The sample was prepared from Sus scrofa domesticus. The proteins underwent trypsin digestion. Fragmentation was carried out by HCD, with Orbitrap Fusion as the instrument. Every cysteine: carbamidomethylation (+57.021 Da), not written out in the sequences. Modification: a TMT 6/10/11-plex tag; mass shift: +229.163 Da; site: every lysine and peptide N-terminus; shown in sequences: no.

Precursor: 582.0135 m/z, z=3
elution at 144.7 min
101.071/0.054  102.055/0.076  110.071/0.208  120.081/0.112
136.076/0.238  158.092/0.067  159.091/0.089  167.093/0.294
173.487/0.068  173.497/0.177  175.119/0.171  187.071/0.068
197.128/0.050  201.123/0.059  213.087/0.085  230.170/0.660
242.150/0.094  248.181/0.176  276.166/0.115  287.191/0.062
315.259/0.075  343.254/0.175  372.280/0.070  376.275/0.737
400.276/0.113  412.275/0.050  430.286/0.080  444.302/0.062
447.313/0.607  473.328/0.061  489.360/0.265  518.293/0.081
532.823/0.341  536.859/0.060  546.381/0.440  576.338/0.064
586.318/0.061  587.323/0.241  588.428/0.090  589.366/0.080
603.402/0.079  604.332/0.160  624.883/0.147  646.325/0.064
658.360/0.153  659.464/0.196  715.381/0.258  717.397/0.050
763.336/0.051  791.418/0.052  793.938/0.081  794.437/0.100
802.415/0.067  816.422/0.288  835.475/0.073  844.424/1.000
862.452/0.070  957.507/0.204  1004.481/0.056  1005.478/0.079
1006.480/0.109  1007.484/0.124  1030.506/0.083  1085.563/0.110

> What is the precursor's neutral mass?
Taking the proton mass 1.00728 off the m/z and then multiplying by 3 gives 1743.019 Da.

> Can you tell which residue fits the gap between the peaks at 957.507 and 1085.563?
The spacing of 128.056 matches glutamine (Q), whose residue mass is 128.059.

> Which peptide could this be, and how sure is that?
LEDAGEIQLVAK
ID confidence: very strong
Could also be: none found

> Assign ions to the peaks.
| m/z | ion |
|---|---|
| 101.07 | Q immonium |
| 102.06 | E immonium |
| 187.07 | DA internal |
| 230.17 | whole tag |
| 242.15 | IQ internal |
| 315.26 | a1 |
| 343.25 | b1 |
| 376.28 | y1 |
| 430.29 | y2-NH3 |
| 444.30 | a2 |
| 447.31 | y2 |
| 546.38 | y3 |
| 576.34 | precursor-NH3(3+) |
| 587.32 | b3 |
| 658.36 | b4 |
| 659.46 | y4 |
| 715.38 | b5 |
| 844.42 | b6 |
| 957.51 | b7 |
| 1085.56 | b8 |

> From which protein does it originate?
Titin (A0A480SN35), residues 7034 to 7045; the same sequence is also encoded elsewhere (other genes: 18).

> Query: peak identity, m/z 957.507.
m/z: 957.507 | Ion: b7 | Description: the first 7 residues (LEDAGEI), charge 1+

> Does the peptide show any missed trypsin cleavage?
Count: 0.